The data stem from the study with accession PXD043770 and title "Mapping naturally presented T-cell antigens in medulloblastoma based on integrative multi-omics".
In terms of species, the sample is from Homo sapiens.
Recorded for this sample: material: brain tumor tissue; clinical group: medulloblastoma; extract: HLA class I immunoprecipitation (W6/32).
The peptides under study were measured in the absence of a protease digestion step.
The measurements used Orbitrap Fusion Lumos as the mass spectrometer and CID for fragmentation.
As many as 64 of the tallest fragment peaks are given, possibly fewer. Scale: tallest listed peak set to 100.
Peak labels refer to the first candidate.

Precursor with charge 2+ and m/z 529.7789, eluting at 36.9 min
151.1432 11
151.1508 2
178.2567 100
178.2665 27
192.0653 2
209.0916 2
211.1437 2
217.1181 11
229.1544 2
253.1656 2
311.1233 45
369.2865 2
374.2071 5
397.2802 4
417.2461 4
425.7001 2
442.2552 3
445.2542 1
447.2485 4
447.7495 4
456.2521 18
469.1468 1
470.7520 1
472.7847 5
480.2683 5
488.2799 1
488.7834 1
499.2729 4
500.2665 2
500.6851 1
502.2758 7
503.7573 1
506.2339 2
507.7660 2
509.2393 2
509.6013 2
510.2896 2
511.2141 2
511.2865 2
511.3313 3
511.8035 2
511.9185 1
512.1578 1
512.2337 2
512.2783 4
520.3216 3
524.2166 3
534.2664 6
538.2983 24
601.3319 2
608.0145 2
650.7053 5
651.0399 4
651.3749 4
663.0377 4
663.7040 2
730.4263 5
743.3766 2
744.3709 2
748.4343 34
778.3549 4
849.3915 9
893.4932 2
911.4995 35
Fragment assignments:
311.12: y2
538.30: b5
748.43: b7
911.50: b8
456.25: b8^2+
730.43: b7-H2O
893.49: b8-H2O
447.25: b8-H2O^2+
374.21: int PIY
447.75: b8-H2O^2+ isotope
Leading candidate: VTHTVPIYE
Confidence: very likely
Elemental formula: C49H75N11O15; Mass error: -1.1 ppm; Matched intensity: 38%; Cleavages seen: 3 of 8